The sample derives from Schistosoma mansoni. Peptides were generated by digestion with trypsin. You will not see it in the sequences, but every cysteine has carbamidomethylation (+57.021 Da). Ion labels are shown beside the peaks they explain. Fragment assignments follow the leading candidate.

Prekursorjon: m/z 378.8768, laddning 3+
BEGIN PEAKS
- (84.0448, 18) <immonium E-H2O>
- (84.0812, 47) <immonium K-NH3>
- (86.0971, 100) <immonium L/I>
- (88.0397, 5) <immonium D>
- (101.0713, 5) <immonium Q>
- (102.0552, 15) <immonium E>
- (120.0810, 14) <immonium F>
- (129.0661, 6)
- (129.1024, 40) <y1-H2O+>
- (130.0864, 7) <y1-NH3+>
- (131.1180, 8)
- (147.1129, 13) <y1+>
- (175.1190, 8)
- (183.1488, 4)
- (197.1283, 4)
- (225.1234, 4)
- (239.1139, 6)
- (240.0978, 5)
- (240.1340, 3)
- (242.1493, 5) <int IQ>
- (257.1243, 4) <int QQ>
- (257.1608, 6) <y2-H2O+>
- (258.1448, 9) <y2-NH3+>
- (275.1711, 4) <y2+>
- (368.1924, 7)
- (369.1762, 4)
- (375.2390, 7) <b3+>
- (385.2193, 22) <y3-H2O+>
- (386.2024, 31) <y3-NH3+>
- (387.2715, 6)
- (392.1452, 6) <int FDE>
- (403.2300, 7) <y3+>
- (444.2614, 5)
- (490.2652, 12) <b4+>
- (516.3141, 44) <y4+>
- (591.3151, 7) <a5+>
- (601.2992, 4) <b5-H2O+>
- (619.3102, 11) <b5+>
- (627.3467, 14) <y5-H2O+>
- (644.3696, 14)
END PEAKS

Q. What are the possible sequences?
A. KVFDEIQQK (confidence 99%)

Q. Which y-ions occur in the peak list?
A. y1, y2, y3 and y4.

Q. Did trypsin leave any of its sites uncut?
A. Cleavage was missed after K1, for a total of 1.

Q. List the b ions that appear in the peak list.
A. b3, b4 and b5.

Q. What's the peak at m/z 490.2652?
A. At m/z 490.2652: b4+, corresponding to the first 4 residues (KVFD), charge 1+.